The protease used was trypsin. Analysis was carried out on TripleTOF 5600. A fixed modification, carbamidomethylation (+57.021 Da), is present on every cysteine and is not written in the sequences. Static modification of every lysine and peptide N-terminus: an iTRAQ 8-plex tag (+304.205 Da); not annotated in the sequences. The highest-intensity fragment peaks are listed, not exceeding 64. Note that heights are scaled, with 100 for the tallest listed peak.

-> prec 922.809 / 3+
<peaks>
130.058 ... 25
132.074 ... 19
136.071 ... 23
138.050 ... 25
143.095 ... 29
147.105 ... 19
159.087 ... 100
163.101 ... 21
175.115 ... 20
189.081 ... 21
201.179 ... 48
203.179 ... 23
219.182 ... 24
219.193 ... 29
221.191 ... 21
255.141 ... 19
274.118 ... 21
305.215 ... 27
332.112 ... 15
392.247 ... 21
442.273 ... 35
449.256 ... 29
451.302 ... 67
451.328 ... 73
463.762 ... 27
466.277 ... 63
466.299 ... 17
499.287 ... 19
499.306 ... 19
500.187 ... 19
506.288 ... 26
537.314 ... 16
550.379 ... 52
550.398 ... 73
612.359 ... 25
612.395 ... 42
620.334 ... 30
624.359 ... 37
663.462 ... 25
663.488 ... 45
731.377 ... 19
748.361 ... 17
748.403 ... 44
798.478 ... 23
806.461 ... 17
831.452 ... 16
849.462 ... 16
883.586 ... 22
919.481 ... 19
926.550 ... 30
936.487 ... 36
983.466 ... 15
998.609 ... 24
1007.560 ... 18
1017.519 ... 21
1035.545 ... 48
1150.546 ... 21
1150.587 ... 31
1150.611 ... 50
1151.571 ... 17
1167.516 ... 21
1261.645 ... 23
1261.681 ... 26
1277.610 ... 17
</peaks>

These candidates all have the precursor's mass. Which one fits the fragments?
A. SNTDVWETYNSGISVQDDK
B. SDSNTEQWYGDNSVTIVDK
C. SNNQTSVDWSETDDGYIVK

C, i.e. SNNQTSVDWSETDDGYIVK. Ion matches (b and y): 2 for A, 1 for B and 10 for C.

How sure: 99%
Explained peaks:
305.215  cleaved tag
332.112  int(TDD)
392.247  b1
442.273  y5^2+
506.288  b2
550.379  y2
620.334  b3
663.462  y3
731.377  b4-17
748.403  b4
936.487  b6
1017.519  b7-18
1035.545  b7
1150.546  b8